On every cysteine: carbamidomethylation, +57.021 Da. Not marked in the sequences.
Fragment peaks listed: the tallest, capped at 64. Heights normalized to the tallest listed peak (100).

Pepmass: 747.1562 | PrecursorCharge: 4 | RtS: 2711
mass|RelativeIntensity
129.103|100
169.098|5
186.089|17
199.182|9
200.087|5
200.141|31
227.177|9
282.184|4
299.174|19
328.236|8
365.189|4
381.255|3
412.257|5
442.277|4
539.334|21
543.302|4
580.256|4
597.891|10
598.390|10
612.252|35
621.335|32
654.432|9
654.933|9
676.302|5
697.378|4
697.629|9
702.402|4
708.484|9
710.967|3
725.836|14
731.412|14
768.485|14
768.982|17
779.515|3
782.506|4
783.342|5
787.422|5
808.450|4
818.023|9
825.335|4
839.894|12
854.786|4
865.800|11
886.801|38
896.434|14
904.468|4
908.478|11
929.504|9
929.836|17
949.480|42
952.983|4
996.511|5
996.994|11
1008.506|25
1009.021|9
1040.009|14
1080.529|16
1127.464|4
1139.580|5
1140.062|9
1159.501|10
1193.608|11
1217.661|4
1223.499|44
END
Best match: AKKPALVAKSSILLDVKPWDDETDM[+15.9949]AK
Confidence in the match: 99%
Monoisotopic mass: 2984.5893 Da | Precursor mass error: +2.2 ppm | Explained intensity: 60% | Protein match: Elongation factor 1-beta (EEF1B2, P24534) | Location: 131-157 | Protein's organism: Homo sapiens
Ions assigned: y1-H2O+ 129.103 | b2+ 200.141 | int(PAL) 282.184 | b3+ 328.236 | y3+ 365.189 | b8-H2O++ 381.255 | y10-CH4SO++ 580.256 | b12++ 597.891 | b12++ 13C 598.390 | y10++ 612.252 | b13++ 654.432 | b13++ 13C 654.933 | y11++ 676.302 | y25++++ 697.378 | y25++++ 13C 697.629 | b7+ 708.484 | b14++ 710.967 | y12++ 725.836 | b15++ 768.485 | b15++ 13C 768.982 | b8+ 779.515 | y13++ 783.342 | b16++ 818.023 | y7+ 825.335 | y14++ 839.894 | y24+++ 886.801 | y15++ 896.434 | y25+++ 929.504 | y25+++ 13C 929.836 | y16++ 952.983 | y18++ 1040.009 | y20++ 1139.580 | y10-CH4SO+ 1159.501 | y10+ 1223.499

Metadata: Source species: Homo sapiens. The protease here was trypsin. Peptides were fragmented with HCD.